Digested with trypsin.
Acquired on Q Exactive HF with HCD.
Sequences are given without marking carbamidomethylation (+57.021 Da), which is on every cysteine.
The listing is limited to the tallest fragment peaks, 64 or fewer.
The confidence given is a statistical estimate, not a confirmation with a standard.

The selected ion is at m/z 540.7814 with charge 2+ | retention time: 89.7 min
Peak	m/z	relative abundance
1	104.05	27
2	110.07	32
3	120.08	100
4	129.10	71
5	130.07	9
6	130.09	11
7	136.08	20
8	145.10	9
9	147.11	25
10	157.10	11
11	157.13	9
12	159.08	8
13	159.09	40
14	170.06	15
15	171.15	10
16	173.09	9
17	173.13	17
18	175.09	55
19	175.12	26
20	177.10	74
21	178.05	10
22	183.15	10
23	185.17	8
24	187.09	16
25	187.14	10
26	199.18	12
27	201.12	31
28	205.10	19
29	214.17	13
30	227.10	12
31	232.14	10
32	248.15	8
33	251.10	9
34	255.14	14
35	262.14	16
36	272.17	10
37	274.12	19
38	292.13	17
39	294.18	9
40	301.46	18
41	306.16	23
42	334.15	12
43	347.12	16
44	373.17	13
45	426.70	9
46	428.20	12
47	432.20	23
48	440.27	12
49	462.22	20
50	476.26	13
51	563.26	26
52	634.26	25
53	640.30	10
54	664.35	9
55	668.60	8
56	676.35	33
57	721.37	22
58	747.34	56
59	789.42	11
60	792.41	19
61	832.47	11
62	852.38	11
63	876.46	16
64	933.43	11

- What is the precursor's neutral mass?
  The calculation (m/z − 1.00728) × 2 returns 1079.548 Da.

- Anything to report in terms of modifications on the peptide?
  No modification to report.

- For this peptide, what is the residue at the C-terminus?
  That is lysine (K).

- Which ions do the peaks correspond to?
  * 147.11 = y1
* 262.14 = y2
* 462.22 = y4
* 563.26 = y5
* 676.35 = y6
* 876.46 = y8
* 205.10 = b2
* 292.13 = b3
* 129.10 = y1-H2O
* 130.09 = y1-NH3
* 373.17 = y3-H2O
* 187.09 = b2-H2O
* 274.12 = b3-H2O
* 177.10 = a2
* 120.08 = immonium F

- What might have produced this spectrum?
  {"GFSLLTAEDK": "99%"}

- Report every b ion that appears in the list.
  b2 and b3.

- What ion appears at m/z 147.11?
  Ion y1 is the peak at m/z 147.11: the last residue (K), charge 1+.

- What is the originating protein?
  Poly [ADP-ribose] polymerase (PARP1, A0A0B8RZA8), residues 183 to 192.

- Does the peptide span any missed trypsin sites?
  No missed cleavages.